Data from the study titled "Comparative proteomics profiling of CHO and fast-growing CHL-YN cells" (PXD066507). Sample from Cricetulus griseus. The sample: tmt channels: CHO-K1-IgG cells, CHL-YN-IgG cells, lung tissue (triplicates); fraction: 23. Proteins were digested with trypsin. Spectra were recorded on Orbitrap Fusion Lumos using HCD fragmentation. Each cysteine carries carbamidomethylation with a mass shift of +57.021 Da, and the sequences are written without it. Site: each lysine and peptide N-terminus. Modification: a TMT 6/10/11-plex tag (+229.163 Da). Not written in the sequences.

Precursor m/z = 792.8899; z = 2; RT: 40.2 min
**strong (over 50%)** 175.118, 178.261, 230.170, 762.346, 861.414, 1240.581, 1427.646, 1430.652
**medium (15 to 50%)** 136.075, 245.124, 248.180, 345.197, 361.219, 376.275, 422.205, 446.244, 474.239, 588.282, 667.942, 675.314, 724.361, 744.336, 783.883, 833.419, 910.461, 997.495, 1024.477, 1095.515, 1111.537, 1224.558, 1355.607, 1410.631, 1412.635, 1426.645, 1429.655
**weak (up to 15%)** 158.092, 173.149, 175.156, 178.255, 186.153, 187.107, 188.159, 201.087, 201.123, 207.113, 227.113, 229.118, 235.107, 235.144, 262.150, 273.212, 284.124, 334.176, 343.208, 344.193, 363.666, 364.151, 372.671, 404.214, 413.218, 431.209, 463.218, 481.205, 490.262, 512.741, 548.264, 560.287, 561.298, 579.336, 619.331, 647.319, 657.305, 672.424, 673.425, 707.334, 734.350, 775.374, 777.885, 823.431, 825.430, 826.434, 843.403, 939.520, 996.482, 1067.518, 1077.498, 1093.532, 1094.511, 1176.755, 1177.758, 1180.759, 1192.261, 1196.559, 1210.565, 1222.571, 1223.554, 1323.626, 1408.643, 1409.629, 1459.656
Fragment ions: 175.118 [y1]; 262.150 [y2]; 361.219 [y3]; 490.262 [y4]; 561.298 [y5]; 724.361 [y6]; 823.431 [y7]; 910.461 [y8]; 997.495 [y9]; 1111.537 [y10]; 1240.581 [y11]; 345.197 [b1]; 474.239 [b2]; 588.282 [b3]; 675.314 [b4]; 762.346 [b5]; 861.414 [b6]; 1024.477 [b7]; 1095.515 [b8]; 1224.558 [b9]; 1323.626 [b10]; 158.092 [y1-NH3]; 245.124 [y2-NH3]; 343.208 [y3-H2O]; 344.193 [y3-NH3]; 707.334 [y6-NH3]; 1093.532 [y10-H2O]; 1094.511 [y10-NH3]; 1222.571 [y11-H2O]; 1223.554 [y11-NH3]; 657.305 [b4-H2O]; 744.336 [b5-H2O]; 843.403 [b6-H2O]; 1077.498 [b8-H2O]; 446.244 [a2]; 560.287 [a3]; 647.319 [a4]; 734.350 [a5]; 833.419 [a6]; 996.482 [a7]; 1067.518 [a8]; 1196.559 [a9]; 783.883 [parent-H2O++]; 187.107 [int. SV]; 201.087 [int. AE]; 201.123 [int. EV-CO]; 207.113 [int. YA-CO]; 229.118 [int. EV]; 235.107 [int. YA]; 334.176 [int. VYA]; 364.151 [int. YAE]; 463.218 [int. VYAE]; 136.075 [imm Y]; 230.170 [tag ion]
Candidate: DENSSVYAEVSR, probability 99%
PTMs: only the fixed ones
Monoisotopic mass: 1583.7630 Da
Bonds covered: 11 of 11
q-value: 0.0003
Species: Cricetulus griseus
Precursor neutral mass: 1583.765 Da
Residues whose order the peaks leave open: none